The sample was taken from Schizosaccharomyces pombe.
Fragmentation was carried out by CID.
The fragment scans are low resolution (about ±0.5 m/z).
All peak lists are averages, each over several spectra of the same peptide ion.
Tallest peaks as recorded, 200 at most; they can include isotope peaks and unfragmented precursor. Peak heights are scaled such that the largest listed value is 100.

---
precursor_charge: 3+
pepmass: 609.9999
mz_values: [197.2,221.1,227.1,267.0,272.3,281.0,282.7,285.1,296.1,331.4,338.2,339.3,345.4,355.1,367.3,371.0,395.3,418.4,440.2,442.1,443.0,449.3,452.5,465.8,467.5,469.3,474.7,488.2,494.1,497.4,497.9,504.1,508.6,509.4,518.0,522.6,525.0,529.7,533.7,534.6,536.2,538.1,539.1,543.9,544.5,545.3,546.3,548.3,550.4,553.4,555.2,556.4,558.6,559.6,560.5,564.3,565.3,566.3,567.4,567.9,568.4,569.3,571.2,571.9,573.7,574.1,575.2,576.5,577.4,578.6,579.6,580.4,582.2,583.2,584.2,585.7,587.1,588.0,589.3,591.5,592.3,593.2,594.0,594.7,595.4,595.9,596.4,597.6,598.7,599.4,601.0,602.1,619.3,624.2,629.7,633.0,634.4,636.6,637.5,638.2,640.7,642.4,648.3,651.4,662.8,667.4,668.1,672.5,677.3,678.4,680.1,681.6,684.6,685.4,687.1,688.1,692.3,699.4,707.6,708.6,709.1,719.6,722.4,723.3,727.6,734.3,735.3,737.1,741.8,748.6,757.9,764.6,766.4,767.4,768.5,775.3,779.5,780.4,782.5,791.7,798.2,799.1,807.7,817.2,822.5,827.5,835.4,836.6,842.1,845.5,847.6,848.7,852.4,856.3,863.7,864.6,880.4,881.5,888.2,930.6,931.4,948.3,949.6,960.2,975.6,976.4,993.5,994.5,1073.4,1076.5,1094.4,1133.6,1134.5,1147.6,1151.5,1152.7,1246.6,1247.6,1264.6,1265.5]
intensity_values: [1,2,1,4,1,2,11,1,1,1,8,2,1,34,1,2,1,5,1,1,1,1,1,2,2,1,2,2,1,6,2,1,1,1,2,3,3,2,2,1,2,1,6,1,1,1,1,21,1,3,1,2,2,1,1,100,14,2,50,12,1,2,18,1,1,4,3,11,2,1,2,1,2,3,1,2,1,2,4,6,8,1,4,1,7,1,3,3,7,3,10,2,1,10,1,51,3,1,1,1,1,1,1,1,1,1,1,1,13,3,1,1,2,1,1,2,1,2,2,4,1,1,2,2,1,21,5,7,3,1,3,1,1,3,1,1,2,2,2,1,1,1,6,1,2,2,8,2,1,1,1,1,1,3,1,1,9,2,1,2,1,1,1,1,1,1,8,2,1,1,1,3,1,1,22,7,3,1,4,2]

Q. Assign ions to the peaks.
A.
* 338.2 = y(2) +YR
* 564.3 = y(4) +PE
* 282.7 = y(4)(2+)
* 677.3 = y(5) +L
* 734.3 = y(6) +G
* 835.4 = y(7) +T
* 767.4 = b(7)
* 880.4 = b(8) +L
* 993.5 = b(9) +L
* 497.4 = b(9)(2+)
* 548.3 = b(10)(2+) +T
* 1151.5 = b(11) +G
* 576.5 = b(11)(2+)
* 1264.6 = b(12) +L
* 633.0 = b(12)(2+)
* 827.5 = b(15)(2+) +PEY
* 1133.6 = b(11)-H2O
* 567.4 = b(11)-H2O(2+)
* 1246.6 = b(12)-H2O
* 624.2 = b(12)-H2O(2+) or b(12)-NH3(2+)
* 565.3 = y(4) 13C
* 678.4 = y(5) 13C
* 735.3 = y(6) 13C
* 768.5 = b(7) 13C
* 836.6 = y(7) 13C
* 881.5 = b(8) 13C
* 994.5 = b(9) 13C
* 1134.5 = b(11)-H2O 13C
* 1152.7 = b(11) 13C
* 1247.6 = b(12)-H2O 13C
* 1265.5 = b(12) 13C

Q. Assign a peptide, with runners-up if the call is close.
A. VPVVNEELLTGLPEYR (almost certain, 99%)

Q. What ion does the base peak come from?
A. What appears at m/z 564.3 is y(4), namely the last 4 residues (PEYR), charge 1+.

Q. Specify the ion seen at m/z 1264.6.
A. That peak, m/z 1264.6, is b(12): the first 12 residues (VPVVNEELLTGL), charge 1+.